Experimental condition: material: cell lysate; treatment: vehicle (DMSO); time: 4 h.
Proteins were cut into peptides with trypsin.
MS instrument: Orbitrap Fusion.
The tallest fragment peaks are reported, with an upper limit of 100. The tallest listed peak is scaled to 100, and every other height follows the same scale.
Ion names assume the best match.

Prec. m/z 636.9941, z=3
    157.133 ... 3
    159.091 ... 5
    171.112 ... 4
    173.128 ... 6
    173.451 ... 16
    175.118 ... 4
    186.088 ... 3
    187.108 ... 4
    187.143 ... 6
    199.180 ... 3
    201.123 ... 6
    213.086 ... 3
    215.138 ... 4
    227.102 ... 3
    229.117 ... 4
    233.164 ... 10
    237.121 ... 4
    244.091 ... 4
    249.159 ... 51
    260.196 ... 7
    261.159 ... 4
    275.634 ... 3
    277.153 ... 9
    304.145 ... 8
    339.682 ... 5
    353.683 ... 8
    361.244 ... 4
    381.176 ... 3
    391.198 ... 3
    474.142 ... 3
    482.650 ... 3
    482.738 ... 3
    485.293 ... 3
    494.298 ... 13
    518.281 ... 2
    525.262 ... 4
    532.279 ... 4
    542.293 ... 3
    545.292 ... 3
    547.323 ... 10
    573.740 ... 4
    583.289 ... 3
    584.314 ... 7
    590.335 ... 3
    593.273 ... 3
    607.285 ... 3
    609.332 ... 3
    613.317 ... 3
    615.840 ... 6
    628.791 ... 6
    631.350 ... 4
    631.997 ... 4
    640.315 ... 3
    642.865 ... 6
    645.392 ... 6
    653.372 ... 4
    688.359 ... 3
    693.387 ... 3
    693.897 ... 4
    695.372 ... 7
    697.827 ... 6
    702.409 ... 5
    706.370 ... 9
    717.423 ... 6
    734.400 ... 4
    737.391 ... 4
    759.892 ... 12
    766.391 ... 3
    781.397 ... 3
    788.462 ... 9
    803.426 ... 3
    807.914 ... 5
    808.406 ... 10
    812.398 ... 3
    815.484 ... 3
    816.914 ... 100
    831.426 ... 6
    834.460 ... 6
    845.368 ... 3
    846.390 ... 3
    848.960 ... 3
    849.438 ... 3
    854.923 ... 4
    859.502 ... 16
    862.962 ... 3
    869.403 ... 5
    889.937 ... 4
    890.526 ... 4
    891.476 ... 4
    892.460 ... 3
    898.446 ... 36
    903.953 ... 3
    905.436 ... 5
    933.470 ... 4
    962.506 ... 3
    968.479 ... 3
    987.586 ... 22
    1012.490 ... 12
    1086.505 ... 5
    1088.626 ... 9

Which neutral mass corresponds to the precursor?
The calculation (m/z − 1.00728) × 3 returns 1907.960 Da.

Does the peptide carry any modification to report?
None to report.

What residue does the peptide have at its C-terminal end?
Lysine (K).

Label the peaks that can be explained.
260.196 → y(2)
361.244 → y(3)
547.323 → y(4)
717.423 → y(6)
788.462 → y(7)
859.502 → y(8)
987.586 → y(9)
494.298 → y(9)++
695.372 → y(13)++
759.892 → y(14)++
816.914 → y(15)++
898.446 → y(16)++
277.153 → b(2)
391.198 → b(3)
485.293 → y(9)-H2O++
807.914 → y(15)-H2O++
808.406 → y(15)-NH3++
889.937 → y(16)-NH3++
249.159 → a(2)
171.112 → AV internal
187.143 → TL-CO internal
215.138 → TL internal
244.091 → NE internal
159.091 → imm(W)

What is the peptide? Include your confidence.
LYNEDDATKAAAVWTLK
Confidence: 0.99

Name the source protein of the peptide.
Valine--tRNA ligase (valS, C0D147, [Clostridium] asparagiforme), residues 657 to 673.

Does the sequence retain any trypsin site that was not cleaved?
The peptide has 1, after K9.

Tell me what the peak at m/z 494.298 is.
The ion observed at m/z 494.298 is y(9)++. It represents the last 9 residues (KAAAVWTLK), charge 2+.

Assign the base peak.
m/z 816.914 is identified as y(15)++, representing the last 15 residues (NEDDATKAAAVWTLK), charge 2+.